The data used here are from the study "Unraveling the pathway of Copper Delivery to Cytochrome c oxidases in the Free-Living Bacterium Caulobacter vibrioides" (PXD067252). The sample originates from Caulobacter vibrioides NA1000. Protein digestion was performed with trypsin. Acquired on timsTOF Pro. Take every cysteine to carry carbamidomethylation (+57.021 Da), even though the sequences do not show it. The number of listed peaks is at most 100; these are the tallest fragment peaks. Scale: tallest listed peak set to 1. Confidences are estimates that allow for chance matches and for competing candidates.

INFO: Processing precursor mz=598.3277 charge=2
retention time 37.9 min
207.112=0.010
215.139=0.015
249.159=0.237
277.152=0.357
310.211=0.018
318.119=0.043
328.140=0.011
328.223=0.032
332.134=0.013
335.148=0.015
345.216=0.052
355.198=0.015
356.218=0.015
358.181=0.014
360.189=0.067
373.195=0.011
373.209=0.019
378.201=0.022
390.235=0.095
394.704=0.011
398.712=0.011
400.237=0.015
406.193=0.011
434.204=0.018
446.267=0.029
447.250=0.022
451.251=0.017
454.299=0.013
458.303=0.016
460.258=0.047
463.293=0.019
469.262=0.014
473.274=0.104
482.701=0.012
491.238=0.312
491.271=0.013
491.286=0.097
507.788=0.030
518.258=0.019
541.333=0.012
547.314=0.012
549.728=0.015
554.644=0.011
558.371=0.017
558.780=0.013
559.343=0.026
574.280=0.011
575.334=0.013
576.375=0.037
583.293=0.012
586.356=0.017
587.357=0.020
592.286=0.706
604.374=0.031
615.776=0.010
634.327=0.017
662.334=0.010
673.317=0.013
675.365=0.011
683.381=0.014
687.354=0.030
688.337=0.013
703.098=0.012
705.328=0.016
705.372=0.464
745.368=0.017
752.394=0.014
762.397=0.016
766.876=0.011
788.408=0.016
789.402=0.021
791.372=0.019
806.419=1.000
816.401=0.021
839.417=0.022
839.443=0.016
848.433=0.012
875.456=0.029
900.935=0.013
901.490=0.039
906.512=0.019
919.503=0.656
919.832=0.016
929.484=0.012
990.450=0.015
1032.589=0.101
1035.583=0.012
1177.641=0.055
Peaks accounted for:
mz,ion
335.148,y2
491.238,y4
592.286,y5
705.372,y6
806.419,y7
919.503,y8
460.258,y8++
1032.589,y9
277.152,b2
390.235,b3
491.286,b4
604.374,b5
318.119,y2-NH3
574.280,y5-H2O
687.354,y6-H2O
688.337,y6-NH3
788.408,y7-H2O
789.402,y7-NH3
394.704,y7-H2O++
901.490,y8-H2O
451.251,y8-H2O++
507.788,y9-H2O++
473.274,b4-H2O
586.356,b5-H2O
249.159,a2
463.293,a4
576.375,a5
215.139,int. IT
310.211,int. LIT-H2O
328.223,int. LIT
373.209,int. TLTG
Best match: YLITLTGVCR [almost certain, 99%]
Modified residues: only the fixed ones | Mass error: -1.9 ppm | Share of listed intensity explained: 82% | Cleavages seen: 7 of 9 | Taxon: Caulobacter vibrioides | Precursor neutral mass: 1194.641 Da